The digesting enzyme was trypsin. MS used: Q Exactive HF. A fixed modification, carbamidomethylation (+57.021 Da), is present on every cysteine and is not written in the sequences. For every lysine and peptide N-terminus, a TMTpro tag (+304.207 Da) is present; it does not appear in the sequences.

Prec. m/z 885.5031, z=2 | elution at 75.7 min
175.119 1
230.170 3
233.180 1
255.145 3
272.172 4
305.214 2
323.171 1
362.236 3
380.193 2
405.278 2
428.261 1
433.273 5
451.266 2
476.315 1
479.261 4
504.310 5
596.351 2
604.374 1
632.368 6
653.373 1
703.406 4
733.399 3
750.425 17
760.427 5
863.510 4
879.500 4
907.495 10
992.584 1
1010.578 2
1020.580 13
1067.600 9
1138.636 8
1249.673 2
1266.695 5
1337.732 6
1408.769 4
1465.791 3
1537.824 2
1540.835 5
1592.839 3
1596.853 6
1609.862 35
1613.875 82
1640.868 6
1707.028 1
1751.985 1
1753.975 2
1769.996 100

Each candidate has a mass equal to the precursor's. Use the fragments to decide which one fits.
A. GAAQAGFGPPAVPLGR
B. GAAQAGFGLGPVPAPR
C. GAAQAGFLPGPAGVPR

C. Matched b and y fragment ions: 15 for A, 16 for B and 21 for C.

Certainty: 0.99
Identified fragments:
- parent, 1770.00
- y8, 750.43
- b8, 1020.58
- b7, 907.50
- y11, 1067.60
- y12, 1138.64
- b4, 632.37
- y14, 1337.73
- y13, 1266.70
- b2, 433.27
- b6, 760.43
- b3, 504.31
- int. PGPAGV, 479.26
- b5, 703.41
- y9, 863.51
- y15, 1408.77
- a7, 879.50
- y2, 272.17
- b1, 362.24
- y8-NH3, 733.40
- y2-NH3, 255.15
- int. PGPAG, 380.19
- y10, 1010.58
- y13-NH3, 1249.67
- intact tag, 305.21
- a2, 405.28
- y6, 596.35
- a4, 604.37
- a8, 992.58
- y7, 653.37
- y1, 175.12
- int. PGPA, 323.17
- y4, 428.26
- a3, 476.32